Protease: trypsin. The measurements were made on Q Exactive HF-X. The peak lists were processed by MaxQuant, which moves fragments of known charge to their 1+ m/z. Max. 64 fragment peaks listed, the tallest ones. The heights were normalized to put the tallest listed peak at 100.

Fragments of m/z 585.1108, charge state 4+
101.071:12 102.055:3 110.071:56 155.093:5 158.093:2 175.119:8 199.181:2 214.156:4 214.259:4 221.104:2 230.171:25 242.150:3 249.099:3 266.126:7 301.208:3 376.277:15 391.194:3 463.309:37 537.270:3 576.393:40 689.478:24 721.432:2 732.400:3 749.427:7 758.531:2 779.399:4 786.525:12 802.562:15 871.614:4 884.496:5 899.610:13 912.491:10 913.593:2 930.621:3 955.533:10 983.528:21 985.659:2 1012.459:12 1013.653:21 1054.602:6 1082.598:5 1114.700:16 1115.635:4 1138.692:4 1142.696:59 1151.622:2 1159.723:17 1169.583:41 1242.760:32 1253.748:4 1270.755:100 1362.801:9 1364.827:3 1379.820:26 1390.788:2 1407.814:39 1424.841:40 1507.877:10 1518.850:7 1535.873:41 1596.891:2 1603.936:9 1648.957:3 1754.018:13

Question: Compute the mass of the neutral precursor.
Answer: 2336.414 Da = 4 × (m/z − 1.00728).

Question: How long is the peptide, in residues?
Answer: 14 amino acid residues.

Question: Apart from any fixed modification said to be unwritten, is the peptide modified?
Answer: Yes, the peptide carries a TMT 6/10/11-plex tag on the N-terminus, a TMT 6/10/11-plex tag on K3 and a TMT 6/10/11-plex tag on K14.

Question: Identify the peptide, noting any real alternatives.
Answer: (tmt)-AQK(tmt)LNEQHQLILSK(tmt), 99%

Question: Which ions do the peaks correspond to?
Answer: 376.28 y1 | 463.31 y2 | 576.39 y3 | 689.48 y4 | 802.56 y5 | 930.62 y6 | 301.21 b1 | 786.53 b3 | 899.61 b4 | 1013.65 b5 | 1142.70 b6 | 1270.76 b7 | 1407.81 b8 | 1535.87 b9 | 1648.96 b10 | 913.59 y6-NH3 | 1390.79 b8-NH3 | 1518.85 b9-NH3 | 758.53 a3 | 871.61 a4 | 985.66 a5 | 1114.70 a6 | 1242.76 a7 | 1379.82 a8 | 1507.88 a9 | 214.16 internal QL-CO | 242.15 internal QL | 266.13 internal QH | 101.07 immonium Q | 102.06 immonium E | 110.07 immonium H | 230.17 tag ion

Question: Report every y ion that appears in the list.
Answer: y1, y2, y3, y4, y5 and y6.

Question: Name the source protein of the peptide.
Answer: Stromal membrane-associated protein 1 (SMAP1, Q8IYB5), residues 10 to 23.

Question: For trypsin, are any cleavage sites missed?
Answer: 1, on the C-terminal side of K3.